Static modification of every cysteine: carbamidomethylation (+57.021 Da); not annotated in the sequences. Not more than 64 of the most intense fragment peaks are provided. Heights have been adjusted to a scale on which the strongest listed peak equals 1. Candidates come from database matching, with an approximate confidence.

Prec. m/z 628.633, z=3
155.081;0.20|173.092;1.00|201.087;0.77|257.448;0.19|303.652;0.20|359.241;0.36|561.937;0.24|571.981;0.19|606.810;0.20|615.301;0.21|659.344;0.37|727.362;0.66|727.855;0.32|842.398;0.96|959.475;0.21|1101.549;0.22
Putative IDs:
* AETESHQAAGDKANDAIR: probable
Modified residues: none
Calculated mass: 1882.8769 Da
Intensity explained: 79%
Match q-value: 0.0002
Protein: Glutamate dehydrogenase (RAM_35035, A0A9R0UC81)
Order not shown by the fragments: A1-E2, T3-E4, S5-Q7, G10-K12, A13-D15, A16-R18
Fragment matches:
m/z 173.092: a2
m/z 842.398: y16²⁺
m/z 201.087: b2
m/z 727.362: y14²⁺
m/z 659.344: y6
m/z 359.241: y3
m/z 561.937: y16³⁺
m/z 1101.549: y11
m/z 959.475: y9
m/z 606.810: y12-NH3²⁺

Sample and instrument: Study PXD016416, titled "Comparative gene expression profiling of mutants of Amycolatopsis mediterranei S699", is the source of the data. Derived from Amycolatopsis mediterranei S699. Experimental condition: material: cells. The enzyme used for digestion was trypsin. These spectra were measured on Q Exactive.